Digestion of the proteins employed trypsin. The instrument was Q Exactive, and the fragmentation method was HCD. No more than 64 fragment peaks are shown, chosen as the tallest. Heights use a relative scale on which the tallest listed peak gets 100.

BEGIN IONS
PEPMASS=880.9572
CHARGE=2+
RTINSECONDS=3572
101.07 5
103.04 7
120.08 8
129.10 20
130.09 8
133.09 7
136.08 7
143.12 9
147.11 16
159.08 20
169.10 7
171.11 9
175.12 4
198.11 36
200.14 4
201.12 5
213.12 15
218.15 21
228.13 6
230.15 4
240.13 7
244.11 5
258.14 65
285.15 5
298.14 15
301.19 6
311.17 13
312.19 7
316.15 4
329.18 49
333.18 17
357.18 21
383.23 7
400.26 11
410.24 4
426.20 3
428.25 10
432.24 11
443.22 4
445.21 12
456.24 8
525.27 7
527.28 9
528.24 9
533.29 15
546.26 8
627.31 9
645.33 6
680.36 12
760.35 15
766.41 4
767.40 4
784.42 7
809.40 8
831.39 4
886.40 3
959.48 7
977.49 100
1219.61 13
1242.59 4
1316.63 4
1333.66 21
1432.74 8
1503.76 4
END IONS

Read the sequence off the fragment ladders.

The neutral mass of the precursor (m/z 880.9572, 2+) is 1759.900 Da.

y series | from C-terminus | start H2O + H+ (19.018):
y1 147.11: +128.09 = K
y2 218.15: +71.04 = A
y3 333.18: +115.03 = D
y4 432.24: +99.06 = V
y5 533.29: +101.05 = T
y6 680.36: +147.07 = F
y7 809.40: +129.04 = E
y9 977.49: +168.09 = a gap that fits A + P (order open)
y 1219.61: +242.12 = a gap that fits E + L/I, or K + N, or N + Q (order open)
y 1333.66: +114.05 = N
y 1432.74: +99.08 = V
y 1503.76: +71.02 = A
From the last y ion to the whole peptide (MH+): 257.15 = a gap that fits E + K, or R + T (order open)

We read the b series from the N-terminus, starting from a proton (1.007):
b2 159.08: +158.07 = a gap that fits A + S, or G + T (order open)
b3 258.14: +99.06 = V
b4 329.18: +71.04 = A
b5 428.25: +99.07 = V
b 784.42: +356.17 = an open gap

Combined: [158.07]VAVN[242.12][168.09]EFTVDAK. These steps give only the mass of each gap.

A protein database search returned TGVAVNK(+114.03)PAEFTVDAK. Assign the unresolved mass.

158.07 Da is TG, whose residues add up to 158.069.
242.12 Da is K(+114.03), whose residues add up to 242.127.
168.09 Da is PA, whose residues add up to 168.090.
Its calculated mass is 1759.899 Da, and the precursor gives 1759.900.

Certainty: 0.90
Fragment ions: y1 +K at 147.11, y2 +A at 218.15, y3 +D at 333.18, y4 +V at 432.24, y5 +T at 533.29, y6 +F at 680.36, y7 +E at 809.40, y9 +PA at 977.49, y10 +K(+114.03) at 1219.61, y11 +N at 1333.66, y12 +V at 1432.74, y13 +A at 1503.76, b2 +TG at 159.08, b3 +V at 258.14, b4 +A at 329.18, b5 +V at 428.25, b7 +NK(+114.03) at 784.42, y1-H2O at 129.10, y1-NH3 at 130.09, y2-H2O at 200.14, y2-NH3 at 201.12, y3-NH3 at 316.15, y9-H2O at 959.48, y11-NH3 at 1316.63, b3-H2O at 240.13, b4-H2O at 311.17, b5-H2O at 410.24, b6-NH3 at 525.27, b7-H2O at 766.41, b7-NH3 at 767.40, a3 at 230.15, a4 at 301.19, a5 at 400.26, internal-VA-CO at 143.12, internal-PA at 169.10, internal-VA at 171.11, internal-GVA at 228.13, internal-AVN at 285.15, internal-PAE at 298.14, internal-NK(+114.03) at 357.18, internal-PAEF at 445.21, internal-VNK(+114.03) at 456.24, internal-AVNK(+114.03) at 527.28, internal-PAEFT at 546.26, internal-PAEFTV at 645.33, immonium F at 120.08